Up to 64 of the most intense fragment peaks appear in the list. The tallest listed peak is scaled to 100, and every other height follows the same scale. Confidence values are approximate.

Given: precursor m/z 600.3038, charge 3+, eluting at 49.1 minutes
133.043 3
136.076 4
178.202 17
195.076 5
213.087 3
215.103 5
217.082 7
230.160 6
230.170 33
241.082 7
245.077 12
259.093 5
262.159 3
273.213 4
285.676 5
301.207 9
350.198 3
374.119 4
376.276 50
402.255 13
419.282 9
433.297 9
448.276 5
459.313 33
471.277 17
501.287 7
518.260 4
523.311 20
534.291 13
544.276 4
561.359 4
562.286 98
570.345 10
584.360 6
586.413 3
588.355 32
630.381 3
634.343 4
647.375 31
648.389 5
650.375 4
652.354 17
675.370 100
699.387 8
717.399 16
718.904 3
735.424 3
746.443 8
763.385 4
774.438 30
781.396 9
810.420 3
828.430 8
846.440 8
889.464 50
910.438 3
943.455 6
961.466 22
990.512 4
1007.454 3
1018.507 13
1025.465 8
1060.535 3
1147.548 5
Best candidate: (+229.16)-ATC(+57.02)LVDEEEM(+15.99)K(+229.16)
How sure: confident
Modifications: a TMT 6/10/11-plex tag on the N-terminus, carbamidomethylation on C3, oxidation on M10 and a TMT 6/10/11-plex tag on K11 | Molecular formula: C69[13C]8H129N15[15N]2O27S2 | Calculated mass: 1797.8894 Da | Precursor mass error: +0.1 ppm | Matched intensity: 82% | Backbone bonds with an ion: 10 of 10 | Source protein: Inter-alpha-trypsin inhibitor heavy chain H1 (Itih1, Q61702) | Organism: Mus musculus | Order not shown by the fragments: none
Peak assignments:
  376.276 y1
  523.311 y2
  262.159 y2^2
  652.354 y3
  781.396 y4
  910.438 y5
  1025.465 y6
  301.207 b1
  402.255 b2
  562.286 b3
  675.370 b4
  774.438 b5
  889.464 b6
  1018.507 b7
  1147.548 b8
  459.313 y2-CH4SO
  230.160 y2-CH4SO^2
  588.355 y3-CH4SO
  634.343 y3-H2O
  717.399 y4-CH4SO
  763.385 y4-H2O
  846.440 y5-CH4SO
  961.466 y6-CH4SO
  1007.454 y6-H2O
  1060.535 y7-CH4SO
  544.276 b3-H2O
  273.213 a1
  534.291 a3
  647.375 a4
  746.443 a5
  990.512 a7
  215.103 internal VD
  217.082 internal DE-CO
  241.082 internal EE-H2O
  245.077 internal DE
  259.093 internal EE
  374.119 internal DEE
  133.043 imm C(cam)
  230.170 tag ion

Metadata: Source organism: Mus musculus. Experimental condition: run type: fraction series; material: liver; genotype: Hlcs floxed; time: 24 h fasted; tmt mix: eGFP-injected control and iCre-injected Hlcs liver knockout; fraction: 22. Protease for the digest: trypsin. Fragmentation was carried out by HCD, with Orbitrap Fusion Lumos as the instrument.